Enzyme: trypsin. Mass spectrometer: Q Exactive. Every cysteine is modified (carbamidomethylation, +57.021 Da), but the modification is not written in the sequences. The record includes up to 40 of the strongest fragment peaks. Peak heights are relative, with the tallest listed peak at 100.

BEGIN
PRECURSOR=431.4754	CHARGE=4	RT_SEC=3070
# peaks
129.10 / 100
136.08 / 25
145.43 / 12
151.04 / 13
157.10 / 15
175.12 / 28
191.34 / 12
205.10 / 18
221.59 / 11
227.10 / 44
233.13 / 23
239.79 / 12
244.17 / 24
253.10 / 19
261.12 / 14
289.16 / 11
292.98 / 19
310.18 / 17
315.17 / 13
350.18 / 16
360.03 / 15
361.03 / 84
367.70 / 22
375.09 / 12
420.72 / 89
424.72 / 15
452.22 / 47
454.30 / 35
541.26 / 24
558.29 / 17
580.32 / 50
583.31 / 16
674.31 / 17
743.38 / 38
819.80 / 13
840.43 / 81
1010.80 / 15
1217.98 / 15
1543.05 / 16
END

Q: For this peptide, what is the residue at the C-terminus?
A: R, that is, arginine.

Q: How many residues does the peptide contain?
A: 14 amino acid residues.

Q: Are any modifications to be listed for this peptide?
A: No modifications to list.

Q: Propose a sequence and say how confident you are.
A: QAKTEPEVPYKYNR
Confidence: high

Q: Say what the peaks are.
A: 420.72 -> y6^2+, 840.43 -> y6, 580.32 -> y4, 452.22 -> y3, 743.38 -> y5, 175.12 -> y1, 136.08 -> immonium Y, 541.26 -> b5-NH3, 558.29 -> b5, 583.31 -> y9^2+, 289.16 -> y2

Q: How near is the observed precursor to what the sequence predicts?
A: Calculated m/z: 431.4757; error: -0.7 ppm.

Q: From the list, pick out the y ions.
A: y1, y2, y3, y4, y5, y6 and y9.

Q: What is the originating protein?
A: Uncharacterized protein (C4B63_84g174c, A0A2V2UYH1, Trypanosoma cruzi), residues 39 to 52; it is shared, with other genes numbering 1.

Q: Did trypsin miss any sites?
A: 2 in total, after K3 and K11.